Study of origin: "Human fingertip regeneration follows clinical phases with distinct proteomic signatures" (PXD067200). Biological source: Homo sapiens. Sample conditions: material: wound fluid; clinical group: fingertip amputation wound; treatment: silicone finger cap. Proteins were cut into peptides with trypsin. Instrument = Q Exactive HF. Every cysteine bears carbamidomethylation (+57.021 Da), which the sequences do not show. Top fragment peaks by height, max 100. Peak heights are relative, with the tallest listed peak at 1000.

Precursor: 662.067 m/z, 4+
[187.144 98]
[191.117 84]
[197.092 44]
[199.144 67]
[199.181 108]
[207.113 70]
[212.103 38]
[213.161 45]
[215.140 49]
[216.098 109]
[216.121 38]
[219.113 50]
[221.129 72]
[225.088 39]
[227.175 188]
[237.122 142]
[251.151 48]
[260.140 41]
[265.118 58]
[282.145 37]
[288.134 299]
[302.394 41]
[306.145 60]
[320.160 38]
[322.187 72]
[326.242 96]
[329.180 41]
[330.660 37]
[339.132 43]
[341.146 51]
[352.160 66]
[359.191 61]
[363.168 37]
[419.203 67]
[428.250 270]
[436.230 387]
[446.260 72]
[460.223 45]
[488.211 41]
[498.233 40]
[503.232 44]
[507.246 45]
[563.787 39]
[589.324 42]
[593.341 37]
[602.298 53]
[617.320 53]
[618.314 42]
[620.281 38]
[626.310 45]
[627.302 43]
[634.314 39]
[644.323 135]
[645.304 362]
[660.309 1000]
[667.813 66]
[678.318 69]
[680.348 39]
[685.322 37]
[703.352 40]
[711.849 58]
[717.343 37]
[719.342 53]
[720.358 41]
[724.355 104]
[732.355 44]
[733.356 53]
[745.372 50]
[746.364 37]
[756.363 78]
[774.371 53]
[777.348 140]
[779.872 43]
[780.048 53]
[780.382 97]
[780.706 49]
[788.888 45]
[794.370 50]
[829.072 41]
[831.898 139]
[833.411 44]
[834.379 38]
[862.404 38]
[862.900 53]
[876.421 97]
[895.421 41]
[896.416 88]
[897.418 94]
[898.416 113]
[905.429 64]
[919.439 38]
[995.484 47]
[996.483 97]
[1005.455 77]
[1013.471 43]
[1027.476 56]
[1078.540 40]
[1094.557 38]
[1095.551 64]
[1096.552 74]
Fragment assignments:
- y_2, 322.187
- y_3, 436.230
- y_6, 777.348
- y_7, 876.421
- y_8, 1013.471
- y_8++, 507.246
- y_9++, 563.787
- y_14++, 898.416
- y_19+++, 780.706
- b_3, 306.145
- b_6, 634.314
- y_3-NH3, 419.203
- y_5-H2O, 644.323
- y_5-NH3, 645.304
- y_8-H2O, 995.484
- y_8-H2O++, 498.233
- y_12-H2O++, 756.363
- b_3-H2O, 288.134
- b_5-H2O, 503.232
- b_7-H2O, 703.352
- int. SQL, 329.180
- int. PEN, 341.146
- int. HVD, 352.160
- int. FSQ, 363.168
- int. PENF, 488.211
Shortlist:
* GTFSQLSELH(ox)CDKLHVDPENFR (35%)
* something else (65%)